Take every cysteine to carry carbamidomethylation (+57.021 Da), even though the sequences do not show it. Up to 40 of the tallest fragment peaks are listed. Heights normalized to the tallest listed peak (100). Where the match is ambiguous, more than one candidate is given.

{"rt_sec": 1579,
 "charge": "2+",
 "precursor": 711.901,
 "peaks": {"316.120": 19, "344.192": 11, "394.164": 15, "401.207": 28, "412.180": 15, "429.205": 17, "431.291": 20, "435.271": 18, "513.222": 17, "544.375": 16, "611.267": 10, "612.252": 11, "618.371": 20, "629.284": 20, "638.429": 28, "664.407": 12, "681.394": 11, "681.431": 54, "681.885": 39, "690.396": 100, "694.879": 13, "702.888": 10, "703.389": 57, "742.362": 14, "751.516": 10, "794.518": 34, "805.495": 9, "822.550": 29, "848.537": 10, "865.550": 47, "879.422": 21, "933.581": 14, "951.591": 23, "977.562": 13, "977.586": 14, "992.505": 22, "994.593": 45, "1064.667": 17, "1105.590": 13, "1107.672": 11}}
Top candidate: GSGNLEAIHIIK(carb)K
Conf.: probable
Explained intensity: 57%
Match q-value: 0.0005
Measured neutral mass: 1421.787 Da
Stretches of unproven order: G1-N4, K12-K13
Assignments: {"316.12": "b4", "401.21": "a5", "412.18": "b5-17", "429.21": "b5", "431.29": "y3", "544.38": "y4", "611.27": "b7-18", "612.25": "b7-17", "629.28": "b7", "664.41": "y5-17", "681.43": "y5", "702.89": "prec-18^2", "703.39": "prec-17^2", "742.36": "b8", "794.52": "y6", "848.54": "y7-17", "865.55": "y7", "879.42": "b9", "977.56": "y8-17", "992.51": "b10", "994.59": "y8", "1105.59": "b11", "1107.67": "y9"}

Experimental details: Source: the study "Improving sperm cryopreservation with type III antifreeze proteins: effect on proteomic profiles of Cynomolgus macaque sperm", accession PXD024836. Conditions of this sample: organism: Macaca fascicularis; material: sperm. Digestion protease: trypsin. MS/MS acquired on timsTOF Pro.